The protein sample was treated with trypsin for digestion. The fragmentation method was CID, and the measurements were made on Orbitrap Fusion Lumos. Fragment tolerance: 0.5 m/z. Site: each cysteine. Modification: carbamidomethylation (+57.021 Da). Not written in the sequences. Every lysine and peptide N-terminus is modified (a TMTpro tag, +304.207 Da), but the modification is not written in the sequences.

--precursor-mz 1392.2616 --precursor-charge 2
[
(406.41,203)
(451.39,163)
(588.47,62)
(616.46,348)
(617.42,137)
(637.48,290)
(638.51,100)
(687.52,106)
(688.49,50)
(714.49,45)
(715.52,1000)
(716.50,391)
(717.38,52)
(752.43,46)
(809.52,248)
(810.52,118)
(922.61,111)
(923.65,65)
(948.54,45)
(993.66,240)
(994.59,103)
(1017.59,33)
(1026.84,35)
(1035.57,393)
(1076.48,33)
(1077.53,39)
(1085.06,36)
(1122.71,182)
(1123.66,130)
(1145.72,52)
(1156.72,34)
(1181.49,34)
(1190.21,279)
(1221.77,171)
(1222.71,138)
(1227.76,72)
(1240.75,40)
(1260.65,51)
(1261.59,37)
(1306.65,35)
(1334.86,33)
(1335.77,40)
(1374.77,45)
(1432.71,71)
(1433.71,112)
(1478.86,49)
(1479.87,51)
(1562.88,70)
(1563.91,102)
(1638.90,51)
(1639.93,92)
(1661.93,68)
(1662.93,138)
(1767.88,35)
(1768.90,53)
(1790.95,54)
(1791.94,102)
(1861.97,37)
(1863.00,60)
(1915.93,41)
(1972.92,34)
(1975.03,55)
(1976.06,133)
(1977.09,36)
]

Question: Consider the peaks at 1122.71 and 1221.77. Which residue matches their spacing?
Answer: The residue matching the gap of 99.06 is valine (V), residue mass 99.07.

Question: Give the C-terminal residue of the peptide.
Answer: Lysine, K.

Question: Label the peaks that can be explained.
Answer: y1 +K at 451.39, y3 +SV at 637.48, y4 +D at 752.43, y5 +G at 809.52, y6 +L at 922.61, y7 +A at 993.66, y8 +E at 1122.71, y9 +V at 1221.77, y10 +I at 1334.86, y12 +SG at 1478.86, y13 +C at 1638.90, y14 +E at 1767.88, b1 +T at 406.41, b3 +PL at 616.46, b4 +V at 715.52, b8 at 1145.72, b12 at 1562.88, b13 +V at 1661.93, b14 +E at 1790.95, b15 +A at 1861.97, b16 +L at 1975.03, a3 at 588.47, a4 at 687.52, b3 M+1 at 617.42, y3 M+1 at 638.51, b4 M+1 at 716.50, y5 M+1 at 810.52, y6 M+1 at 923.65, y7 M+1 at 994.59, y8 M+1 at 1123.66, y9 M+1 at 1222.71, y12 M+1 at 1479.87

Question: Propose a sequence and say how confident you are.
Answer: TPLVPGFECSGIVEALGDSVK [0.99]

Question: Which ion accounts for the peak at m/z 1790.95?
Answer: The ion observed at m/z 1790.95 is b14. It represents the first 14 residues (TPLVPGFECSGIVE), charge 1+.